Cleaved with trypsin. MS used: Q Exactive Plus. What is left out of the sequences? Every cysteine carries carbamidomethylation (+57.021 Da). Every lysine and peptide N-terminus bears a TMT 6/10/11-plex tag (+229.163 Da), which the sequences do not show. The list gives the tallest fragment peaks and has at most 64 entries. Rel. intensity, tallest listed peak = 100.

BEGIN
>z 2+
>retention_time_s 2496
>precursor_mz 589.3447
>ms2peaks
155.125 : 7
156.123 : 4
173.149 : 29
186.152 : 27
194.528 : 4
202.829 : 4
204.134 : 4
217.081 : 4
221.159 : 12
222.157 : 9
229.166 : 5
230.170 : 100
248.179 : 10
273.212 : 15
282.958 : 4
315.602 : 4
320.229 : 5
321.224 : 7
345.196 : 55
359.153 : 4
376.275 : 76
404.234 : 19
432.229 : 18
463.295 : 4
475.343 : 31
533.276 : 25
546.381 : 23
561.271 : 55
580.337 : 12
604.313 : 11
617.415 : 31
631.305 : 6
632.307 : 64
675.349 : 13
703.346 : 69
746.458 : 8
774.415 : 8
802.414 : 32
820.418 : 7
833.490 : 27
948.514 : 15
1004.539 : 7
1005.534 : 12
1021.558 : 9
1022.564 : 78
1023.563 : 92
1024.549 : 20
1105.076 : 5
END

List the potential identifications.
* DSEAAVK [99%]

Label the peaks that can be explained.
217.081 (internal-SE), 230.170 (cleaved tag), 345.196 (b1), 359.153 (internal-SEAA), 376.275 (y1), 404.234 (a2), 432.229 (b2), 475.343 (y2), 533.276 (a3), 546.381 (y3), 561.271 (b3), 580.337 (parent-18^2), 604.313 (a4), 617.415 (y4), 632.307 (b4), 675.349 (a5), 703.346 (b5), 746.458 (y5), 774.415 (a6), 802.414 (b6), 833.490 (y6)

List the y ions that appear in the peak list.
y1, y2, y3, y4, y5 and y6.